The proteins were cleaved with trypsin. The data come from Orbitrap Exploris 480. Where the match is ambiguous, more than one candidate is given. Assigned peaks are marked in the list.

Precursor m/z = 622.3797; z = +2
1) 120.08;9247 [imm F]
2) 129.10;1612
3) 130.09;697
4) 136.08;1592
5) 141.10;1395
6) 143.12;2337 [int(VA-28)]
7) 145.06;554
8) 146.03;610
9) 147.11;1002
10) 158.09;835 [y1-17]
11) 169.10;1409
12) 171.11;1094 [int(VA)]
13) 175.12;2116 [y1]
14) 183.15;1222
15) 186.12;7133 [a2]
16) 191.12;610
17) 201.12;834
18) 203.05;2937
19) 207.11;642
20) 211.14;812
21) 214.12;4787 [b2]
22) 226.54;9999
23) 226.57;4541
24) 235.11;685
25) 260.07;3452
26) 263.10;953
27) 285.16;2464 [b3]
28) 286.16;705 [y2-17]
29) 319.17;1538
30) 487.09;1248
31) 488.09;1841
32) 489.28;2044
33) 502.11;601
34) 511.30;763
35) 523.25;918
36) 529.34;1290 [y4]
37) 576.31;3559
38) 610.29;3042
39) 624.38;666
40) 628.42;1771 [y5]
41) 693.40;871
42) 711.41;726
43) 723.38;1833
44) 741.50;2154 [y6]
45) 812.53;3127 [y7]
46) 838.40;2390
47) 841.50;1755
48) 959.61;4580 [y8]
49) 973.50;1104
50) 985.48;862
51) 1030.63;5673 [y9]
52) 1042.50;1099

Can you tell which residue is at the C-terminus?
That is arginine (R).

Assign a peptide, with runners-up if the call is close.
1. NVAFALVILQR [confident]

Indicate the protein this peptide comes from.
DUF3883 domain-containing protein (CBS1_05165, A0ABX5QRZ6), residues 368 to 378.

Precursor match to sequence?
Taking 622.3797 as the calculated m/z, the error equals 0.0 ppm.

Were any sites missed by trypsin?
None present.

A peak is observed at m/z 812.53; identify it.
m/z 812.53 is due to y7, that is, the last 7 residues (ALVILQR), charge 1+.